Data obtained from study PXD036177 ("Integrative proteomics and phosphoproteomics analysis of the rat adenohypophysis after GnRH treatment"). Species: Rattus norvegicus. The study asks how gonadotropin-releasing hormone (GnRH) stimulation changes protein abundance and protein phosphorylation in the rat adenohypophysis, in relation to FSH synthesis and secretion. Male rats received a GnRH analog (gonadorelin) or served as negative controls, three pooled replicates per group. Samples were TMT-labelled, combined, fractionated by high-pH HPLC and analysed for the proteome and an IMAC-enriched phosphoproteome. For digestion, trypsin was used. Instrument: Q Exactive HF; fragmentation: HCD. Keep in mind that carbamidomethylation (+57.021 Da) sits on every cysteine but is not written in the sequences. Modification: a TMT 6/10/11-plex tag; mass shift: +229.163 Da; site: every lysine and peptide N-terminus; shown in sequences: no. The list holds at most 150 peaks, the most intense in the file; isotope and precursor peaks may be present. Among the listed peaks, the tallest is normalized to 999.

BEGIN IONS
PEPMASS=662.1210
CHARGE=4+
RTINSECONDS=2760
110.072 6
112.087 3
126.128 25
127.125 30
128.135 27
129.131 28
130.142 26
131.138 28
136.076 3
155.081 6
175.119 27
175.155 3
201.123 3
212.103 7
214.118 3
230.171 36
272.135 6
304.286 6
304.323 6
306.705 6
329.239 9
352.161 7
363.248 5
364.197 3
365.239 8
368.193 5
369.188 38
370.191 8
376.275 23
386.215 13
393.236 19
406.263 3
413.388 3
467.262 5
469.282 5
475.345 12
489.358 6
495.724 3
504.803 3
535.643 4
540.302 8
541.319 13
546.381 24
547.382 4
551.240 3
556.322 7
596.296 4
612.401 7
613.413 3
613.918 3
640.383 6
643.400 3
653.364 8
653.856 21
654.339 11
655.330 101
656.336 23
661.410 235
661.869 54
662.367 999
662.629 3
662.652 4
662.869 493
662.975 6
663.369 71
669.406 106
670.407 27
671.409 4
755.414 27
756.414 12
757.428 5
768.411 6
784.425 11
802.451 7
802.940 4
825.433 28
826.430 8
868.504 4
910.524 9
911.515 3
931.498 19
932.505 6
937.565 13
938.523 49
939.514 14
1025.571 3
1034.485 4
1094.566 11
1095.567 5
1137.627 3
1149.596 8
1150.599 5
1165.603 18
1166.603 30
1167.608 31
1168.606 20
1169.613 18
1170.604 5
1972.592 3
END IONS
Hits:
* VPDVDISSPGVNVEAPDIHVK (confidence 99%)
Formula: C112[13C]8H195N27[15N]2O37 | Bond coverage: 13 of 20 | Protein match: AHNAK nucleoprotein (Ahnak, A0ABK0LFP9)
Fragment matches: imm(H) = 110.072, tag reporter = 126.128, tag reporter = 127.125, tag reporter = 128.135, tag reporter = 129.131, tag reporter = 130.142, tag reporter = 131.138, cleaved tag = 230.171, y3^2+ = 306.705, b1 = 329.239, y4^2+ = 363.248, y1 = 376.275, y6^2+ = 469.282, y2 = 475.345, y7^2+ = 504.803, b3 = 541.319, y3 = 612.401, b4 = 640.383, b5 = 755.414, b5 isotope = 756.414, y13^2+ = 802.451, b6 = 868.504, y6 = 937.565, y8 = 1137.627
Likely interfering peptide: YFDLGLPNR/2 at m/z 662.37, with y1 = 175.119, y3 = 386.215, b2 = 540.302, y5 = 556.322, b3 = 655.330, y6 = 669.406, b4 = 768.411, y7 = 784.425, b5 = 825.433, y8 = 931.498, b6 = 938.523